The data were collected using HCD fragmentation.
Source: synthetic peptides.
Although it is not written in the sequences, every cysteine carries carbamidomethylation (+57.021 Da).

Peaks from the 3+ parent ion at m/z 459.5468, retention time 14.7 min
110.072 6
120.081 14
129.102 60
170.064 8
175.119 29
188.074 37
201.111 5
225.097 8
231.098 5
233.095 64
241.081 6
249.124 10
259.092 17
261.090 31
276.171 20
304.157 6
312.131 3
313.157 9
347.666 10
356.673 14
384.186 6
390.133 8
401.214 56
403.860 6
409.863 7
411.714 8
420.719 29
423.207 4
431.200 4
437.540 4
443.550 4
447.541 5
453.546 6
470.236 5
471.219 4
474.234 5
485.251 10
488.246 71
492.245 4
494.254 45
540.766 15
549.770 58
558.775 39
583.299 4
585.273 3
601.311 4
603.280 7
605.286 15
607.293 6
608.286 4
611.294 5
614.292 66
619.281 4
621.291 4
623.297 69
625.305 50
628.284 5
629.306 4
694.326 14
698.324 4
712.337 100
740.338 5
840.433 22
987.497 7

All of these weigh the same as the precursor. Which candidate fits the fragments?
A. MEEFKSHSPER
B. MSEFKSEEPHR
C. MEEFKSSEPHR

Option: A; peptide: MEEFKSHSPER.

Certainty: 99%
Fragment assignments:
m/z 110.072: Imm-H
m/z 120.081: Imm-F
m/z 175.119: y1
m/z 201.111: y3^2+
m/z 225.097: internal SH
m/z 231.098: internal EE-CO
m/z 233.095: a2
m/z 241.081: internal EE-H2O
m/z 259.092: internal EE
m/z 261.090: b2
m/z 276.171: internal FK
m/z 312.131: internal SHS
m/z 313.157: y5^2+
m/z 347.666: y6-H2O^2+
m/z 356.673: y6^2+
m/z 384.186: y3-NH3
m/z 390.133: b3
m/z 401.214: y3
m/z 411.714: y7-H2O^2+
m/z 420.719: y7^2+
m/z 453.546: precursor-H2O^3+
m/z 470.236: y4-H2O
m/z 471.219: y4-NH3
m/z 485.251: y8-H2O^2+
m/z 488.246: y4
m/z 492.245: internal EFKS
m/z 494.254: y8^2+
m/z 549.770: y9-H2O^2+
m/z 558.775: y9^2+
m/z 607.293: y5-H2O
m/z 614.292: y10-H2O^2+
m/z 623.297: y10^2+
m/z 625.305: y5
m/z 694.326: y6-H2O
m/z 712.337: y6
m/z 840.433: y7
m/z 987.497: y8